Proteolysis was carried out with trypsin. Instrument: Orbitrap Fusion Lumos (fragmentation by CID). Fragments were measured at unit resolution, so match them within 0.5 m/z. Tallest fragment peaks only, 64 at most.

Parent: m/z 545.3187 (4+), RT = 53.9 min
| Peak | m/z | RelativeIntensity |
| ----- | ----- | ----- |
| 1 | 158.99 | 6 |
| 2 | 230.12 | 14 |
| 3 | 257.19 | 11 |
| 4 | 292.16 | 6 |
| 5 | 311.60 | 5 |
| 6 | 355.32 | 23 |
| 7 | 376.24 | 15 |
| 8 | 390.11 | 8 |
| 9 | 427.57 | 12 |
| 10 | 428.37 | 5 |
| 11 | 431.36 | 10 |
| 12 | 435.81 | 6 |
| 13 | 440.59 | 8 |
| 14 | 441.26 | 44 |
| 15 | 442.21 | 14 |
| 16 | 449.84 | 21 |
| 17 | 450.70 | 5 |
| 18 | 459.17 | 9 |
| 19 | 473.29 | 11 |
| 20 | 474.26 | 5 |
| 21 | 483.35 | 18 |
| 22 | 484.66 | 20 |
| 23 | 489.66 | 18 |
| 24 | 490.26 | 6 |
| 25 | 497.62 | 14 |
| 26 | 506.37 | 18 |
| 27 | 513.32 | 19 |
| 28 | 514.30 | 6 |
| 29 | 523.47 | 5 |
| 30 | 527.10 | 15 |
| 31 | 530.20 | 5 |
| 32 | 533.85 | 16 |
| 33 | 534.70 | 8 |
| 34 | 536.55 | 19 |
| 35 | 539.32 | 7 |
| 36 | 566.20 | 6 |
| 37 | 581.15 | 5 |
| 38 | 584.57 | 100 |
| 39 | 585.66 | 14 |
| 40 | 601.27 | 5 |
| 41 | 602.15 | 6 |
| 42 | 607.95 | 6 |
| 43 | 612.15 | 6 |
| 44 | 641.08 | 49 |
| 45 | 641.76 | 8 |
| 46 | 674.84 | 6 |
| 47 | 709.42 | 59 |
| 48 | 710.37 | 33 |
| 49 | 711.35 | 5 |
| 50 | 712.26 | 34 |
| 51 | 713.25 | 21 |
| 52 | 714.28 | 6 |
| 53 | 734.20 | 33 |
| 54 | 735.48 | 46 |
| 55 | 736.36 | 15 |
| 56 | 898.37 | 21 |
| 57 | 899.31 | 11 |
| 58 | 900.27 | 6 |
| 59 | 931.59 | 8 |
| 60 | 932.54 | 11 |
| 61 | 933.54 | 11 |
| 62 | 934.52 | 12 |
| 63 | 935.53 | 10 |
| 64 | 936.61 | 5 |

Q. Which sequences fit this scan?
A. {"RNPDTQWITK(tmt)PVHK(tmt)": "99%"}

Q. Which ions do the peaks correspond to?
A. y6 2+ (584.57); y4 (709.42); y7 2+ (641.08); b10 2+ (735.48); b6 (712.26); y4 M+1 (710.37); y8 2+ (734.20); y4 2+ (355.32); b7 2+ (449.84); b7 (898.37); y2 (513.32); y8 3+ (489.66); b4 (483.35); b8 2+ (506.37); y5 2+ (533.85); y1 (376.24); y2 2+ (257.19); b7 M+1 (899.31); imm W (158.99); y2 M+1 (514.30)

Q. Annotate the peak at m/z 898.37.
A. mz=898.37; ion=b7; description=the first 7 residues (RNPDTQW), charge 1+